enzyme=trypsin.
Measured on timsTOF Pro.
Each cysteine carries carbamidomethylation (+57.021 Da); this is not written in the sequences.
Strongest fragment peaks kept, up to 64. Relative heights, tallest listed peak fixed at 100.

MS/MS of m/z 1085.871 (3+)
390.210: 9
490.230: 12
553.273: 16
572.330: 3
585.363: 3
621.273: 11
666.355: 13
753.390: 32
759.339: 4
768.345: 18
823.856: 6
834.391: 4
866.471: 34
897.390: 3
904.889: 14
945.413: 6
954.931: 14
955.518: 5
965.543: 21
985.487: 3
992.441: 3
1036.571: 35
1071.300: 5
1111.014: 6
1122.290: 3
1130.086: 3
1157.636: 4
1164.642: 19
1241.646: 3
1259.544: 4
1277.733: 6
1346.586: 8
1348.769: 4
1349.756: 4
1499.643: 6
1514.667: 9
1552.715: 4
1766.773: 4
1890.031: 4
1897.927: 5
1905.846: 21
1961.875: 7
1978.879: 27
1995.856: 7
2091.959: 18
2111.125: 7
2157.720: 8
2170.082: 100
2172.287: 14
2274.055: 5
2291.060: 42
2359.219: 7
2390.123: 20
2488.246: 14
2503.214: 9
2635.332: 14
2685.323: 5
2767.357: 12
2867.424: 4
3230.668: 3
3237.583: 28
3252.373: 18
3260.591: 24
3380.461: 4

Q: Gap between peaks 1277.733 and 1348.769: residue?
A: The gap equals 71.036 and corresponds to alanine (A), which has a residue mass of 71.037.

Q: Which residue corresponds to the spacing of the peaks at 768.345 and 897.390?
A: The gap amounts to 129.045; the matching residue is glutamate (E) at residue mass 129.043.

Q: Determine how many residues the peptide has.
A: It contains 29 residues.

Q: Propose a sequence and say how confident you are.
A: M(ox)TQIMFETFNSPAMYVAIQAVLSLYASGR
ID confidence: probable, 95%

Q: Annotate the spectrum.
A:
390.210	y4
553.273	y5
666.355	y6
753.390	y7
866.471	y8
965.543	y9
1036.571	y10
1164.642	y11
1277.733	y12
1348.769	y13
955.518	y18++
2111.125	y20
2359.219	y22
2488.246	y23
2635.332	y24
490.230	b4
621.273	b5
768.345	b6
897.390	b7
1259.544	b10
1346.586	b11
1514.667	b13
1978.879	b17
2091.959	b18
2291.060	b20
2390.123	b21
2503.214	b22
1961.875	b17-NH3
2274.055	b20-NH3
2685.323	b24-H2O

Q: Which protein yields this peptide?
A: Actin, adductor muscle (ACT, B5XFZ3, Salmo salar), residues 120 to 148.